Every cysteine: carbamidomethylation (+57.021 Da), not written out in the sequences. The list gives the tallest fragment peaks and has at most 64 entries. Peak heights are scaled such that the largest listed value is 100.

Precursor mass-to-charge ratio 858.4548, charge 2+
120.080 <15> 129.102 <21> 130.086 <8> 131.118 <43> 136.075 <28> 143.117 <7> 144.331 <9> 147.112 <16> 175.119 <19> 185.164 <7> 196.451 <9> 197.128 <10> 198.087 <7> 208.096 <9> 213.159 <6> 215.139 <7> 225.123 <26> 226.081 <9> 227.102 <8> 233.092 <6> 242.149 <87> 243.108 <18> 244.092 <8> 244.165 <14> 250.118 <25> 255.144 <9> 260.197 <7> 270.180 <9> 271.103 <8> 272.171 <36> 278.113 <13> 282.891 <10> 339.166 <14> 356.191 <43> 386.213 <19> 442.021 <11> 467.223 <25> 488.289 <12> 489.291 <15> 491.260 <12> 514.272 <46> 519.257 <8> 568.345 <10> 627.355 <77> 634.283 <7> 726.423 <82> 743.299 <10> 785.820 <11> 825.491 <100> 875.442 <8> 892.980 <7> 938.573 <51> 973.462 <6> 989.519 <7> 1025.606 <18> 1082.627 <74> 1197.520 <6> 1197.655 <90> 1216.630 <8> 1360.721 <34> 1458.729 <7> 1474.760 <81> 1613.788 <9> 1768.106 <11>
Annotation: y1 (175.119), y2 (272.171), y3 (386.213), y4 (514.272), y5 (627.355), y6 (726.423), y7 (825.491), y8 (938.573), y9 (1025.606), y10 (1082.627), y11 (1197.655), y12 (1360.721), y13 (1474.760), b2 (242.149), b3 (356.191), b4 (519.257), b5 (634.283), y2-NH3 (255.144), b2-NH3 (225.123), b3-NH3 (339.166), b9-NH3 (973.462), a4 (491.260), internal-IV-CO (185.164), internal-IV (213.159), internal-QN (243.108), internal-NY-CO (250.118), internal-NY (278.113), Imm-Y (136.075)
Peptide candidates:
  LQNYDGSIVVIQNPR	99%
Modifications: none
Formula: C75H122N22O24
Calculated mass: 1714.9002 Da
Matched intensity: 72%
Protein: Cell adhesion molecule 4 (CADM4, A0A671WR42)
Protein positions: 49-63
Measured neutral mass: 1714.895 Da
Order taken from the database: L1-Q2

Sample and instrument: The sample was obtained from Sparus aurata. Conditions of this sample: material: skin mucus; treatment: hypoxia. Proteins were cut into peptides with trypsin. Instrument used: Q Exactive.